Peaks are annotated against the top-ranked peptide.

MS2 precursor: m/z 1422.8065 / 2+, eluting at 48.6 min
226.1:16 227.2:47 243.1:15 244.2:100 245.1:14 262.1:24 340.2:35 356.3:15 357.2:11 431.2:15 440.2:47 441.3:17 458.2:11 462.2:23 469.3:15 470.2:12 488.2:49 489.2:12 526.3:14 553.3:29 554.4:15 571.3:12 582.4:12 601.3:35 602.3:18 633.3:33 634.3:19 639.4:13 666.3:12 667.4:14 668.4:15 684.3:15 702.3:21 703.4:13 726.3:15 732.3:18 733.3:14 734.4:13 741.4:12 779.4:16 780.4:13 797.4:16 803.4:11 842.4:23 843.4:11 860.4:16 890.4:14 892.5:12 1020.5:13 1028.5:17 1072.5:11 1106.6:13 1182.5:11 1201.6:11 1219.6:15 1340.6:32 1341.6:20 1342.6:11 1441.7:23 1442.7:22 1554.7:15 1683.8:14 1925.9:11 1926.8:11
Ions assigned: y2 244.2; y4 440.2; y5 553.3; y6 668.4; b2 227.2; b3 340.2; b5 582.4; b7 797.4; y2-H2O 226.1; b7-H2O 779.4; b8-H2O 892.5; y4 M+1 441.3
Matches:
* LIILENTIYLFSKEGSIEIDIPVPK (prob. 0.90)
Modified residues: none
Elemental formula: C134H218N28O39
Precursor mass error: +1.7 ppm
Cleavages seen: 8 of 24
Protein: Methylcrotonoyl-CoA carboxylase subunit alpha, mitochondrial (MCCC1, Q96RQ3)
Protein positions: 611-635
Precursor neutral mass: 2843.598 Da

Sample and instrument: Organism of origin: Homo sapiens. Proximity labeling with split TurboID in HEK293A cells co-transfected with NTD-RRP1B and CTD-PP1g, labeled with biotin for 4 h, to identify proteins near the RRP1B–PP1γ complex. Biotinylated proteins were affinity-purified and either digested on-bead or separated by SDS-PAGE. Experimental condition: strain: HEK293A; material: cells; genotype: co-transfected NTD-RRP1B and CTD-PP1g split TurboID; treatment: biotin labeling; time: 4 h biotin labeling; extract: streptavidin affinity purification, on-bead digestion. Digestion: trypsin. Tandem mass spectra were obtained on LTQ Orbitrap by means of HCD fragmentation. Low-resolution MS/MS; allow 0.5 m/z on fragment masses.